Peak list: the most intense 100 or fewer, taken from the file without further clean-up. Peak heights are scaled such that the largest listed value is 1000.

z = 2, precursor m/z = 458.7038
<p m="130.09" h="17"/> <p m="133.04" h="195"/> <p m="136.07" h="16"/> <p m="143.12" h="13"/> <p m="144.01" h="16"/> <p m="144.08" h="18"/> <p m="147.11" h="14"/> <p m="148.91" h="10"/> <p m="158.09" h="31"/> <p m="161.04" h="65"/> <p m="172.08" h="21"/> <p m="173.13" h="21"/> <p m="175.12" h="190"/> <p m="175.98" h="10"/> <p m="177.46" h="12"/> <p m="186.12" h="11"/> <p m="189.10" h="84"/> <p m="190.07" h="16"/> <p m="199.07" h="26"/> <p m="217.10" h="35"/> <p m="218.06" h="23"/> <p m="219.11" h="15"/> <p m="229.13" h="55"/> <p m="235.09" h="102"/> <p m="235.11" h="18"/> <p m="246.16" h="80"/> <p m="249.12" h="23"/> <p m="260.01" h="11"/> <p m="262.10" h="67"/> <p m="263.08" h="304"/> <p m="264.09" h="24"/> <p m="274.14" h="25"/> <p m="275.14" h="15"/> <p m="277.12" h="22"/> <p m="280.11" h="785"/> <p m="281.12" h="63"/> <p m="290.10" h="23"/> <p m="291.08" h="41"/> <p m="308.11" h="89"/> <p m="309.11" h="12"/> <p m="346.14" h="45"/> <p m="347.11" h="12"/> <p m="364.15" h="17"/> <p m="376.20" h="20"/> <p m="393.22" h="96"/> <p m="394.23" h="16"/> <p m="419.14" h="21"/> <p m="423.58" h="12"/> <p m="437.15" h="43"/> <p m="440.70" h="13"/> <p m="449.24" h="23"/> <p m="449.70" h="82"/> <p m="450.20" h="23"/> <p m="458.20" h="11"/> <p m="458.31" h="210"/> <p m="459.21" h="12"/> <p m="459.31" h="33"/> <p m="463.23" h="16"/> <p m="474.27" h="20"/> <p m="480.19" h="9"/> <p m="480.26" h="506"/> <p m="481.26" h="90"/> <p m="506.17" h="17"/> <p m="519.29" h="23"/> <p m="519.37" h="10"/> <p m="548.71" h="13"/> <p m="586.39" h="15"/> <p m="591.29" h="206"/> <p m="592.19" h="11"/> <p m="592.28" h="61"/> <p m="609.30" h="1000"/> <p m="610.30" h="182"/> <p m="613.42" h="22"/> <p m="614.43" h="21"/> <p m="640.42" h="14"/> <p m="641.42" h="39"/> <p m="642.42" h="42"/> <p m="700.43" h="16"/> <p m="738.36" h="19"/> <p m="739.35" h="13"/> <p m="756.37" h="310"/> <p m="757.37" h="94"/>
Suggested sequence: C[+57.0215]FESFAR
How sure: 99%
Modifications: carbamidomethylation on C1 | Elemental formula: C40H57N11O12S | Theoretical neutral mass: 915.3909 Da | Intensity explained: 73% | Protein: Proteoglycan 4 (Prg4, Q9JM99) | Taxon: Mus musculus | Measured neutral mass: 915.393 Da | Order taken from the database: none
Marked peaks:
133.04 → a1
158.09 → y1-NH3
175.12 → y1
217.10 → int SF-H2O
219.11 → int FA
229.13 → y2-NH3
235.11 → int SF
246.16 → y2
249.12 → int FE-CO
277.12 → int FE
280.11 → a2
281.12 → a2 13C
290.10 → b2-H2O
308.11 → b2
309.11 → b2 13C
346.14 → int FES-H2O
364.15 → int FES
376.20 → y3-NH3
393.22 → y3
394.23 → y3 13C
419.14 → b3-H2O
437.15 → b3
449.70 → parent-H2O++
463.23 → y4-NH3
480.26 → y4
481.26 → y4 13C
506.17 → b4-H2O
591.29 → y5-H2O
609.30 → y5
610.30 → y5 13C
738.36 → y6-H2O
756.37 → y6
757.37 → y6 13C

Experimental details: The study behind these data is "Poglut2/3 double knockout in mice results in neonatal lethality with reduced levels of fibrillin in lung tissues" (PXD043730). The sample material stems from Mus musculus. Proteins were subjected to digestion with trypsin. Acquired on Q Exactive with HCD.